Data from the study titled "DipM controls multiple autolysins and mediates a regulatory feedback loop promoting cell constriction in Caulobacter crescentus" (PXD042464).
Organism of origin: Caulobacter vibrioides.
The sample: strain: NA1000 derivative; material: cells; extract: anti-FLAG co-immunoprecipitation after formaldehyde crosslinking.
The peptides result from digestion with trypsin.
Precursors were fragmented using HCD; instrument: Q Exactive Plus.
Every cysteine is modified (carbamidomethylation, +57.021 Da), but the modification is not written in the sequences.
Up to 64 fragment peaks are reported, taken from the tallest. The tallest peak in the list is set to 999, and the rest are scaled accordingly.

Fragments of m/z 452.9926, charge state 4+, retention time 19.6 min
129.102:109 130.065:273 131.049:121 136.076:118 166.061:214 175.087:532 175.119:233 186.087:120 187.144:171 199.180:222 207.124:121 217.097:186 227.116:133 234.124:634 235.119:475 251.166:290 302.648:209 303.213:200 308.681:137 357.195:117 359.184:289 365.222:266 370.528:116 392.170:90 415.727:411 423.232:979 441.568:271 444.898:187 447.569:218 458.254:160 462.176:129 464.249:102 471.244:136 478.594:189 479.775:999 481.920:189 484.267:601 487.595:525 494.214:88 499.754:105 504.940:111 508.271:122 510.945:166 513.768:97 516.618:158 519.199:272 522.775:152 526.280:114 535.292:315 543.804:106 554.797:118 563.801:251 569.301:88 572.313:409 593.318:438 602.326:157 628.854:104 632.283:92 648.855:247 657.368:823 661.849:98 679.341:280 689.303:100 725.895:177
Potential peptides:
* NFPHGLGQISRPSDRK	confident
Molecular formula: C78H125N27O23; Calculated monoisotopic mass: 1807.9442 Da; Precursor mass error: -1.6 ppm; Backbone bonds with an ion: 10 of 15; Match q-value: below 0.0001; Taxon: Caulobacter vibrioides; Residues the ladder does not order: N1-F2, S10-R11, P12-D14, R15-K16
Fragment annotation: 303.21 [y2], 602.33 [y5], 423.23 [y7++], 479.78 [y8++], 543.80 [y9++], 572.31 [y10++], 628.85 [y11++], 657.37 [y12++], 725.90 [y13++], 484.27 [y13+++], 516.62 [y14+++], 129.10 [y1-H2O], 535.29 [y9-NH3++], 563.80 [y10-NH3++], 648.86 [y12-NH3++], 234.12 [a2]